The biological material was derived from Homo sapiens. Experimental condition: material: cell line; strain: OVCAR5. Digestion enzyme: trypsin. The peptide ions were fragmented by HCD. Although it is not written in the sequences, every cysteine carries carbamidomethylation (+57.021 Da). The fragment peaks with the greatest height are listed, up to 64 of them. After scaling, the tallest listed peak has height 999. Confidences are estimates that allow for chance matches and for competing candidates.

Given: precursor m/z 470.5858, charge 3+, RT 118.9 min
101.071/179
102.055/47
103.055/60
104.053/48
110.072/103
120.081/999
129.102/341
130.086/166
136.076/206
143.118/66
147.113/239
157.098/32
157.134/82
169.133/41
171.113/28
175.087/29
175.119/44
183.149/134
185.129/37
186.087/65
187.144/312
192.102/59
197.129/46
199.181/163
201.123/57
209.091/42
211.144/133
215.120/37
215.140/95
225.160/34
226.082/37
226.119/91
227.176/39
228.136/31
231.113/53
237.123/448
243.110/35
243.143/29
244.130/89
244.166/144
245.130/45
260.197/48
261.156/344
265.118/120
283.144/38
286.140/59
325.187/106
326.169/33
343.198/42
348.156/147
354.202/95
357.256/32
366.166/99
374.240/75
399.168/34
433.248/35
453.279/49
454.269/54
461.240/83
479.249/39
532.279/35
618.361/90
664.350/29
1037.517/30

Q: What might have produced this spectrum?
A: TYTIANQFPLNK, near certain

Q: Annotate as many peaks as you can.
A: immonium Q = 101.071, immonium F = 120.081, y1-H2O = 129.102, y1-NH3 = 130.086, immonium Y = 136.076, y1 = 147.113, internal-IA-CO = 157.134, internal-PL-CO = 183.149, internal-IA = 185.129, internal-AN = 186.087, internal-TI-CO = 187.144, internal-TI-H2O = 197.129, internal-PL = 211.144, internal-TI = 215.140, internal-LN = 228.136, a2 = 237.123, internal-NQ = 243.110, y2-H2O = 243.143, y2-NH3 = 244.130, internal-FP = 245.130, y2 = 261.156, b2 = 265.118, internal-PLN = 325.187, b3-H2O = 348.156, b3 = 366.166, y3 = 374.240, y4-H2O = 453.279, y4-NH3 = 454.269, b4-H2O = 461.240, b4 = 479.249, b5-H2O = 532.279, y5 = 618.361

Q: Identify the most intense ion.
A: At m/z 120.081 the ion is immonium F, which denotes the immonium ion of phenylalanine.

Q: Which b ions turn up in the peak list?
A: b2, b3 and b4.

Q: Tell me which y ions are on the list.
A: y1, y2, y3 and y5.